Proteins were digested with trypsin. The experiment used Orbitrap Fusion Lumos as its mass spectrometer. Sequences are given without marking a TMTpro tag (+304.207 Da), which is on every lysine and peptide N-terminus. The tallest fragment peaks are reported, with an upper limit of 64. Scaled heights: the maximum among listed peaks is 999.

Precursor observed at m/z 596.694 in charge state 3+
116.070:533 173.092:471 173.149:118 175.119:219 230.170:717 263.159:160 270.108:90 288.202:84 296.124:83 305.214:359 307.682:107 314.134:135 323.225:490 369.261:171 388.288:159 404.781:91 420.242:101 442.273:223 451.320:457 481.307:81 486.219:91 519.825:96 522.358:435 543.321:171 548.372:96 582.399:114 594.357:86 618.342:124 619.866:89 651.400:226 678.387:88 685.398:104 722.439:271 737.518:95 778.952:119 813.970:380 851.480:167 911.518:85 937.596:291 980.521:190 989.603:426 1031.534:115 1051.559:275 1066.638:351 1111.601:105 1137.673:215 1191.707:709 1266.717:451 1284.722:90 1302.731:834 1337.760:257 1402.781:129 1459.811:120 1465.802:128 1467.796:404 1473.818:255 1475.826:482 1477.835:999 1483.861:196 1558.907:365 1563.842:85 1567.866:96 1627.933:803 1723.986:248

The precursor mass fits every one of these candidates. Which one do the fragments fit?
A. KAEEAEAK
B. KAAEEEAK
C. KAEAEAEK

Option: A; peptide: KAEEAEAK. Ion matches (b and y): 15 for A, 11 for B and 11 for C.

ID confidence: 99%
Fragment ions:
  305.214 whole tag
  369.261 b1^2+
  404.781 b2^2+
  451.320 y1
  522.358 y2
  651.400 y3
  722.439 y4
  737.518 b1
  851.480 y5
  937.596 b3
  980.521 y6
  1051.559 y7
  1066.638 b4
  1137.673 b5
  1266.717 b6
  1337.760 b7